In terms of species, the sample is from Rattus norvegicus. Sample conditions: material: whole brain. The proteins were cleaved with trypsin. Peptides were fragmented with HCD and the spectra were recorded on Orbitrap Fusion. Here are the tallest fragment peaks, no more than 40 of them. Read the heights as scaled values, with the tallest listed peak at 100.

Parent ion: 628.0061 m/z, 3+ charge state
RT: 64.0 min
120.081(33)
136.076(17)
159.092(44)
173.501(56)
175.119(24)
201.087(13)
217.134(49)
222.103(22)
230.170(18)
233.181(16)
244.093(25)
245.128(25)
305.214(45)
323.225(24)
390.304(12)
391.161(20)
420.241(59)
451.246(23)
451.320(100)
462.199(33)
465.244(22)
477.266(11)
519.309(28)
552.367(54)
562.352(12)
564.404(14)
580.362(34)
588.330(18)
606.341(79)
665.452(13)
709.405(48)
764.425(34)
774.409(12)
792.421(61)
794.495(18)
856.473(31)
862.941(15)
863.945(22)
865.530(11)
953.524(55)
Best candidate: [+304.2071]-DVSWHPFEEK[+304.2071] [99%]
Modified residues: a TMTpro tag on the N-terminus and a TMTpro tag on K10 | Share of listed intensity explained: 64% | Bonds covered: 9 of 9 | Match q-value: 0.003 | Source protein: DDB1- and CUL4-associated factor 11 (Dcaf11, Q5M9G8) | Location: 488-497 | Taxon: Rattus norvegicus | Neutral mass: 1880.996 Da
Annotated peaks:
120.081,F immonium
159.092,W immonium
217.134,PF-CO internal
245.128,PF internal
305.214,intact tag
420.241,b1
451.320,y1
465.244,b5++
477.266,y5++
519.309,b2
562.352,y2-H2O
580.362,y2
588.330,b3-H2O
606.341,b3
709.405,y3
764.425,a4
774.409,b4-H2O
792.421,b4
856.473,y4
953.524,y5